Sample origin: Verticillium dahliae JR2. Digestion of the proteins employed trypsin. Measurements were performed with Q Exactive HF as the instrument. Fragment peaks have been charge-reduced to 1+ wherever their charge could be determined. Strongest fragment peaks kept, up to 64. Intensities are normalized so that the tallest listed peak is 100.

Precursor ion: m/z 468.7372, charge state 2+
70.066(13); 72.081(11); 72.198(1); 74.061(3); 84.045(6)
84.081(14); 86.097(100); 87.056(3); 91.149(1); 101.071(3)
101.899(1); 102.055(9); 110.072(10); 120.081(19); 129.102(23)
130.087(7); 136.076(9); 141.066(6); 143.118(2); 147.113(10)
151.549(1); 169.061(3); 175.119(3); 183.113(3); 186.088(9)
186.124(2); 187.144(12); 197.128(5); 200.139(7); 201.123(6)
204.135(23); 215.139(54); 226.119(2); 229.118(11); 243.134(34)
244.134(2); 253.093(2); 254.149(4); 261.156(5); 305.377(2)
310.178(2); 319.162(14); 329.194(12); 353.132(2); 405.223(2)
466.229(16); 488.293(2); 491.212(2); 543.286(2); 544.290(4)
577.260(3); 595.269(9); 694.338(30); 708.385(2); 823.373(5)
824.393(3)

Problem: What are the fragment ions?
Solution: 72.081 [imm(V)] | 84.045 [imm(E-H2O)] | 84.081 [imm(K-NH3)] | 86.097 [imm(L/I)] | 102.055 [imm(E)] | 120.081 [imm(F)] | 129.102 [y1-H2O] | 130.087 [y1-NH3] | 147.113 [y1] | 186.124 [y2-H2O] | 201.123 [internal EV-CO] | 204.135 [y2] | 215.139 [a2] | 229.118 [internal EV] | 243.134 [b2] | 319.162 [y3] | 466.229 [y4] | 491.212 [internal VEFD] | 577.260 [y5-H2O] | 595.269 [y5] | 694.338 [y6] | 823.373 [y7]

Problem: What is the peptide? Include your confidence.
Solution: LEVEFDGK
Assignment confidence: 99%

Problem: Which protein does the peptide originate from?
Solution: V-type proton ATPase catalytic subunit A (BJF96_g1364, A0AA44WRD0), residues 366 to 373; number of other genes with the same peptide: 1.

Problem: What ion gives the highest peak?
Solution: Peak at m/z 86.097, assigned imm(L/I): the immonium ion of leucine or isoleucine.

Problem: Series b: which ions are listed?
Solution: b2.